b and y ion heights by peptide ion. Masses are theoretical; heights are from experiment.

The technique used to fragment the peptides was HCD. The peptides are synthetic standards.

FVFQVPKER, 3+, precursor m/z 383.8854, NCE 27
175.119 → 49 y(1);
247.144 → 129 b(2);
265.158 → 60 y(4)(2+);
304.162 → 17 y(2);
314.692 → 46 y(5)(2+);
378.722 → 84 y(6)(2+);
394.213 → 7 b(3);
432.257 → 31 y(3);
452.256 → 740 y(7)(2+);
501.790 → 225 y(8)(2+);
522.271 → 5 b(4);
529.309 → 999 y(4);
628.378 → 436 y(5);
756.436 → 145 y(6);
903.505 → 16 y(7)

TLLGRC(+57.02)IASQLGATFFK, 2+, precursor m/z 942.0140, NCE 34
147.113 → 567 y(1);
215.139 → 376 b(2);
294.181 → 999 y(2);
441.250 → 451 y(3);
443.252 → 63 b(8)(2+);
541.346 → 92 b(5);
542.297 → 469 y(4);
550.798 → 280 b(10)(2+);
607.340 → 142 b(11)(2+);
613.334 → 105 y(5);
635.850 → 132 b(12)(2+);
670.356 → 390 y(6);
671.369 → 174 b(13)(2+);
701.376 → 71 b(6);
721.893 → 105 b(14)(2+);
783.440 → 121 y(7);
814.460 → 274 b(7);
834.948 → 59 y(15)(2+);
885.497 → 451 b(8);
891.490 → 49 y(16)(2+);
972.530 → 273 b(9);
998.531 → 141 y(9);
1069.568 → 104 y(10);
1100.588 → 592 b(10);
1213.672 → 299 b(11);
1270.694 → 181 b(12);
1341.731 → 233 b(13);
1442.778 → 315 b(14);
1589.847 → 185 b(15);
1736.915 → 60 b(16)

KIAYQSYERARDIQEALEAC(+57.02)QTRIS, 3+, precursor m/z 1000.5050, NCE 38
219.134 → 54 y(2);
242.186 → 122 b(2);
313.223 → 118 b(3);
375.235 → 75 y(3);
476.283 → 125 y(4);
476.287 → 125 b(4);
604.341 → 148 y(5);
604.345 → 148 b(5);
683.865 → 154 b(11)(2+);
741.378 → 999 b(12)(2+);
764.372 → 127 y(6);
797.920 → 62 b(13)(2+);
817.396 → 81 y(14)(2+);
835.409 → 413 y(7);
861.950 → 86 b(14)(2+);
895.447 → 120 y(15)(2+);
926.471 → 258 b(15)(2+);
930.965 → 108 y(16)(2+);
961.990 → 131 b(16)(2+);
964.452 → 232 y(8);
983.483 → 93 b(8);
1077.536 → 134 y(9);
1083.053 → 333 b(18)(2+);
1118.572 → 155 b(19)(2+);
1148.573 → 254 y(10);
1277.615 → 78 y(11);
1379.664 → 76 y(23)(2+);
1518.758 → 103 y(13)

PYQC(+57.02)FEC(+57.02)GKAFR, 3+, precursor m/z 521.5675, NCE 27
175.119 → 60 y(1);
261.123 → 302 b(2);
261.163 → 9 y(4)(2+);
289.674 → 35 y(5)(2+);
322.187 → 50 y(2);
369.689 → 179 y(6)(2+);
389.182 → 141 b(3);
393.224 → 181 y(3);
434.211 → 59 y(7)(2+);
507.745 → 142 y(8)(2+);
549.213 → 94 b(4);
578.341 → 209 y(5);
587.760 → 663 y(9)(2+);
651.790 → 811 y(10)(2+);
696.281 → 42 b(5);
733.321 → 999 y(11)(2+);
738.372 → 199 y(6);
825.324 → 54 b(6);
867.414 → 117 y(7);
985.354 → 9 b(7);
1014.483 → 105 y(8);
1174.513 → 114 y(9)

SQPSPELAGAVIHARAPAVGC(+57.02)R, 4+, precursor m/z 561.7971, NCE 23
175.119 → 3 y(1);
216.098 → 291 b(2);
313.151 → 3 b(3);
400.183 → 5 b(4);
478.930 → 3 y(14)(3+);
479.256 → 7 y(9)(2+);
502.609 → 8 y(15)(3+);
540.303 → 7 y(16)(3+);
547.785 → 17 y(10)(2+);
561.637 → 165 b(17)(3+);
604.327 → 18 y(11)(2+);
615.669 → 287 y(18)(3+);
644.338 → 5 b(13)(2+);
644.679 → 47 y(19)(3+);
653.862 → 9 y(12)(2+);
659.329 → 5 y(6);
677.030 → 999 y(20)(3+);
689.380 → 8 y(13)(2+);
717.891 → 40 y(14)(2+);
753.410 → 32 y(15)(2+);
809.952 → 19 y(16)(2+);
874.473 → 5 y(17)(2+);
922.999 → 44 y(18)(2+);
966.515 → 7 y(19)(2+)

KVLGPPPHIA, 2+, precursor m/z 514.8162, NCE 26
203.139 → 138 y(2);
228.171 → 129 b(2);
296.694 → 39 b(6)(2+);
316.182 → 45 y(6)(2+);
340.198 → 35 y(3);
341.255 → 129 b(3);
398.276 → 92 b(4);
413.750 → 999 b(8)(2+);
437.251 → 41 y(4);
470.292 → 575 b(9)(2+);
534.303 → 108 y(5);
631.356 → 419 y(6);
688.378 → 437 y(7);
801.462 → 677 y(8);
826.493 → 331 b(8);
900.530 → 227 y(9)